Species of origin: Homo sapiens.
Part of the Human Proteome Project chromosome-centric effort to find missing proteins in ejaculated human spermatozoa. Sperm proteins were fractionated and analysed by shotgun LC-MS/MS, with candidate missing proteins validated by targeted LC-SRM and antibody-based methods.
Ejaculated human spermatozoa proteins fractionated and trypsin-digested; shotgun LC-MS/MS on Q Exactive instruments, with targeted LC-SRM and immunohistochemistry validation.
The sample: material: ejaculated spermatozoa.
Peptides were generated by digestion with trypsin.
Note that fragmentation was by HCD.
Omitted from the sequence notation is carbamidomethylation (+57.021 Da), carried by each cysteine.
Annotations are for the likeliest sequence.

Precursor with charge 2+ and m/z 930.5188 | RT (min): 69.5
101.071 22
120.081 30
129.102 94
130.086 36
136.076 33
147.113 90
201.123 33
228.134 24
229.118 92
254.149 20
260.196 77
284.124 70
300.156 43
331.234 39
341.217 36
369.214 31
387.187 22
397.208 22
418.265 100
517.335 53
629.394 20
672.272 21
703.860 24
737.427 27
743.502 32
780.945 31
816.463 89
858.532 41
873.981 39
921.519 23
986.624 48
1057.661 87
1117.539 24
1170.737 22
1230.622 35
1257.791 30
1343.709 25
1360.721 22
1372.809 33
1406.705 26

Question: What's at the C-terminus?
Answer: That is lysine (K).

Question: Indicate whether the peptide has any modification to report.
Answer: Yes. The peptide carries the following: deamidation on N2.

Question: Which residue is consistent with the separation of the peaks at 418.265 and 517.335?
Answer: Gap 99.070: valine (V), residue mass 99.068.

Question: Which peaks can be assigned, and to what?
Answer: [(147.113, "y1"), (260.196, "y2"), (331.234, "y3"), (418.265, "y4"), (517.335, "y5"), (743.502, "y7"), (858.532, "y8"), (986.624, "y9"), (1057.661, "y10"), (1170.737, "y11"), (1257.791, "y12"), (629.394, "y12(2+)"), (1372.809, "y13"), (737.427, "y14(2+)"), (780.945, "y15(2+)"), (816.463, "y16(2+)"), (873.981, "y17(2+)"), (229.118, "b2"), (300.156, "b3"), (387.187, "b4"), (1117.539, "b11"), (1230.622, "b12"), (1343.709, "b13"), (129.102, "y1-H2O"), (130.086, "y1-NH3"), (201.123, "a2"), (921.519, "p-H2O(2+)")]

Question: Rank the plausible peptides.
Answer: IN(+0.98)ASTDSLAKDLIVSALK, 0.99

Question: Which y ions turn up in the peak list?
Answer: y1, y2, y3, y4, y5, y7, y8, y9, y10, y11, y12, y13, y14, y15, y16 and y17.